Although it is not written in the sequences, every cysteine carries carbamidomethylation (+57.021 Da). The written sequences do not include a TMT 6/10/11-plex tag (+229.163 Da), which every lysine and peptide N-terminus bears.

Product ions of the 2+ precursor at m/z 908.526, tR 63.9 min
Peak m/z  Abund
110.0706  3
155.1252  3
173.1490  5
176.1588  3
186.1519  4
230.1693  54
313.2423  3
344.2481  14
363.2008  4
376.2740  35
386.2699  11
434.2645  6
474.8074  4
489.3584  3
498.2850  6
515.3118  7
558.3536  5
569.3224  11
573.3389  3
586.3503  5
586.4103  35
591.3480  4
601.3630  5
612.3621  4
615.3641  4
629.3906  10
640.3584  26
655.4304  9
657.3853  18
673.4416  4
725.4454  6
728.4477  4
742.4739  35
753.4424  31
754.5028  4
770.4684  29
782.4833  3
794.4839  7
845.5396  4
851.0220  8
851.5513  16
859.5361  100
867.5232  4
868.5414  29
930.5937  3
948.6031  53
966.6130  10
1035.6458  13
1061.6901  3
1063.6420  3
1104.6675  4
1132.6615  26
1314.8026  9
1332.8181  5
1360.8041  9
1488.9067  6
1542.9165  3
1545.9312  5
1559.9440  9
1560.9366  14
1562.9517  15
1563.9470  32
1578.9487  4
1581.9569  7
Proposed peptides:
1) REAALPPVS[+79.9663]PLK	almost certain, 99%
Chemical formula: C74[13C]8H141N18[15N]2O23P
Matched intensity: 69%
Bond coverage: 10 of 11
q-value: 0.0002
From protein: Eukaryotic translation initiation factor 4 gamma 1 (EIF4G1, Q04637)
Location: 1223-1234
Taxon: Homo sapiens
Observed mass: 1815.037 Da
Order not fixed by the main ion series: P7-V8
Interpreted peaks: y_1 376.2740, y_2 489.3584, y_3 586.4103, b_1 386.2699, b_2 515.3118, b_3 586.3503, b_4 657.3853, b_5 770.4684, b_6 867.5232, b_6^2+ 434.2645, b_8 1063.6420, y_4-H3PO4 655.4304, y_5-H3PO4 754.5028, y_6-H3PO4 851.5513, y_7-H3PO4 948.6031, y_7-H3PO4^2+ 474.8074, y_8-H3PO4 1061.6901, b_2-NH3 498.2850, b_3-NH3 569.3224, b_4-NH3 640.3584, b_5-NH3 753.4424, b_9-H3PO4 1132.6615, b_10-H3PO4^2+ 615.3641, a_3 558.3536, a_4 629.3906, a_5 742.4739, a_8 1035.6458, prec-H3PO4^2+ 859.5361, cleaved tag 230.1693

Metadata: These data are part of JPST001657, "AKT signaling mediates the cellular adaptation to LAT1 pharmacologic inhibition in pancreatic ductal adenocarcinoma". This sample is of Homo sapiens origin. Proteins were subjected to digestion with trypsin. Source instrument: Q Exactive.